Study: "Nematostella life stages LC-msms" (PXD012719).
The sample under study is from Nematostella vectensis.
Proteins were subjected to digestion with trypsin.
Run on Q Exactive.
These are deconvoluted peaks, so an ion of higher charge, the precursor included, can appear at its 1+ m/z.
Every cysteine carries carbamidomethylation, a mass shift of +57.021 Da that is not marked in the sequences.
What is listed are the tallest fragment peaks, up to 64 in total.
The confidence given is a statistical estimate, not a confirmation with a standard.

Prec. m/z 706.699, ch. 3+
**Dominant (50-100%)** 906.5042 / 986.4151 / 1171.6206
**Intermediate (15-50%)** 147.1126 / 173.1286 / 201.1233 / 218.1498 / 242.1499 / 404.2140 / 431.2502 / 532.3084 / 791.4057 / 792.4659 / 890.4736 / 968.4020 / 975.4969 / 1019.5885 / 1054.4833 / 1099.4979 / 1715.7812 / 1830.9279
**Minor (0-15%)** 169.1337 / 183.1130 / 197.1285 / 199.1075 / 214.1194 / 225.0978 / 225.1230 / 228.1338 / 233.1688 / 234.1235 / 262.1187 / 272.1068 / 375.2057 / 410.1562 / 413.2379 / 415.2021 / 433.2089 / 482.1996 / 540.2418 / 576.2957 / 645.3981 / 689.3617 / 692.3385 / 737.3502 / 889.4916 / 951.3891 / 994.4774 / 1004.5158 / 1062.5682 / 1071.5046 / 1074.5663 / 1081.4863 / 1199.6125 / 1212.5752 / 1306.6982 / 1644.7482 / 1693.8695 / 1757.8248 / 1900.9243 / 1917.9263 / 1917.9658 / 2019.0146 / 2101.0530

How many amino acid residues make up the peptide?
20 residues.

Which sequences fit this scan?
VTSHDSSTNGLINFIKGEAK - 99%

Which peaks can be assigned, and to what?
m/z 147.1126: y1
m/z 173.1286: a2
m/z 183.1130: b2-H2O
m/z 201.1233: b2
m/z 218.1498: y2
m/z 225.0978: SH internal
m/z 228.1338: IN internal
m/z 234.1235: NF-CO internal
m/z 262.1187: NF internal
m/z 404.2140: y4
m/z 532.3084: y5
m/z 540.2418: b5
m/z 645.3981: y6
m/z 737.3502: b14^2
m/z 792.4659: y7
m/z 906.5042: y8
m/z 968.4020: b10-H2O
m/z 986.4151: b10
m/z 1019.5885: y9
m/z 1071.5046: a11
m/z 1081.4863: b11-H2O
m/z 1099.4979: b11
m/z 1212.5752: b12
m/z 1693.8695: y16
m/z 1830.9279: y17
m/z 1900.9243: b18
m/z 1917.9658: y18
m/z 2019.0146: y19

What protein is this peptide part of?
Glucose-6-phosphate isomerase (NEMVEDRAFT_v1g189712, A7SGU1), residues 537 to 556.

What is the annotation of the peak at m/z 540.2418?
The ion at m/z 540.2418 is b5, corresponding to the first 5 residues (VTSHD), charge 1+.

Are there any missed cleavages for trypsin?
1 left uncut: after K16.